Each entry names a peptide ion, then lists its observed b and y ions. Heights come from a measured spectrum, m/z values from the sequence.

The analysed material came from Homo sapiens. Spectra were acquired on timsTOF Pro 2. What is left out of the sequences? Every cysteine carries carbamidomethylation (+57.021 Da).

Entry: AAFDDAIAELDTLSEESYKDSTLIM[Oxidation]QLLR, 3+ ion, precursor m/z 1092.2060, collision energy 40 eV
- 405.177/38% (b4)
- 520.204/49% (b5)
- 591.241/92% (b6)
- 704.325/57% (b7)
- 775.362/75% (b8)
- 789.465/45% (y6)
- 904.405/37% (b9)
- 964.985/40% (y16 2+)
- 1092.995/48% (b20 2+)
- 1129.565/45% (y19 2+)
- 1186.107/32% (y20 2+)
- 1187.034/75% (b22 2+)
- 1243.577/100% (b23 2+)
- 1250.628/37% (y21 2+)
- 1286.147/43% (y22 2+)
- 1342.689/52% (y23 2+)
- 1378.207/34% (y24 2+)
- 1493.234/20% (y26 2+)

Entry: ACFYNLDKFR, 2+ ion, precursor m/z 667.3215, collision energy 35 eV
- 322.187/29% (y2)
- 379.143/59% (b3)
- 450.282/37% (y3)
- 565.309/27% (y4)
- 656.250/13% (b5)
- 678.393/100% (y5)
- 769.334/72% (b6)
- 792.436/94% (y6)
- 955.500/63% (y7)
- 1102.568/51% (y8)
- 1262.599/35% (y9)

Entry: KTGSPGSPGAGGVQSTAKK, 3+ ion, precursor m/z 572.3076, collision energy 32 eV
- 471.256/70% (b5)
- 528.278/81% (b6)
- 550.807/96% (y12 2+)
- 615.310/57% (b7)
- 662.383/74% (y6)
- 671.360/100% (y15 2+)
- 761.452/66% (y7)
- 818.473/33% (y8)
- 875.495/84% (y9)
- 897.442/20% (b11)
- 946.532/54% (y10)
- 954.464/69% (b12)
- 1003.553/16% (y11)

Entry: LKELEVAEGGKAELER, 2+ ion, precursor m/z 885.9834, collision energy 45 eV
- 371.229/12% (b3)
- 484.313/10% (b4)
- 613.356/19% (b5)
- 617.325/100% (y5)
- 712.424/50% (b6)
- 745.420/34% (y6)
- 859.463/11% (y8)
- 912.504/11% (b8)
- 988.506/10% (y9)
- 1059.543/40% (y10)
- 1158.611/23% (y11)
- 1287.654/41% (y12)
- 1354.721/10% (b13)
- 1400.738/11% (y13)
- 1529.781/36% (y14)
- 1596.848/40% (b15)

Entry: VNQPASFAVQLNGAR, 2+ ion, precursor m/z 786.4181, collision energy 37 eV
- 303.178/10% (y3)
- 342.177/100% (b3)
- 530.305/51% (y5)
- 658.363/92% (y6)
- 757.432/38% (y7)
- 815.405/91% (b8)
- 828.469/74% (y8)
- 914.473/61% (b9)
- 975.537/40% (y9)
- 1062.569/19% (y10)
- 1133.606/50% (y11)
- 1230.659/89% (y12)

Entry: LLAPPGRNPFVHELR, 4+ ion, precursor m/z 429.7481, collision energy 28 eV
- 554.305/82% (y4)
- 612.833/51% (y10 2+)
- 661.360/89% (y11 2+)
- 705.441/20% (b7)
- 897.494/76% (y7)
- 1011.537/100% (y8)